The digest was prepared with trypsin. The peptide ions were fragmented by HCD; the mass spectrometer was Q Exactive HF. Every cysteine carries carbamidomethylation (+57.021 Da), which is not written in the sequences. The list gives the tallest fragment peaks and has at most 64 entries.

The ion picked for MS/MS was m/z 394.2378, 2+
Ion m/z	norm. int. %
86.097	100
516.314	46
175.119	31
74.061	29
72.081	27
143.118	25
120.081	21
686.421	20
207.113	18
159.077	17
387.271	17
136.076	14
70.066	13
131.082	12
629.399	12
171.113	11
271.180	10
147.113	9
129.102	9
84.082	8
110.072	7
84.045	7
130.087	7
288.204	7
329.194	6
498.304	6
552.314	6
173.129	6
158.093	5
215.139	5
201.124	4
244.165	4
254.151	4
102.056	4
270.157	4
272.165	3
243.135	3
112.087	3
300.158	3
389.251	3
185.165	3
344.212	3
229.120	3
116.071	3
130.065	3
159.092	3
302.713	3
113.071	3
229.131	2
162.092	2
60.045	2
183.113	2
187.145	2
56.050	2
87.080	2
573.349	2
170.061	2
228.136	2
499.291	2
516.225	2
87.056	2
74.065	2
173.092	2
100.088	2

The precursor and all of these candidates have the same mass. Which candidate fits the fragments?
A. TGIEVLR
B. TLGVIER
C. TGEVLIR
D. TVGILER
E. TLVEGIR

The answer is TGIEVLR, option A.

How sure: 0.99
Fragment ions:
| m/z | ion |
|---|---|
| 86.097 | L/I immonium |
| 516.314 | y4+ |
| 175.119 | y1+ |
| 74.061 | a1+ |
| 72.081 | V immonium |
| 143.118 | int GI-CO |
| 686.421 | y6+ |
| 159.077 | b2+ |
| 387.271 | y3+ |
| 131.082 | a2+ |
| 629.399 | y5+ |
| 171.113 | int GI |
| 271.180 | y2-NH3+ |
| 84.045 | E-H2O immonium |
| 288.204 | y2+ |
| 498.304 | y4-H2O+ |
| 158.093 | y1-NH3+ |
| 215.139 | int IE-CO |
| 201.124 | int EV-CO |
| 244.165 | a3+ |
| 254.151 | b3-H2O+ |
| 102.056 | E immonium |
| 272.165 | b3+ |
| 243.135 | int IE |
| 112.087 | R-NH3 immonium |
| 300.158 | int GIE |
| 229.120 | int EV |
| 499.291 | y4-NH3+ |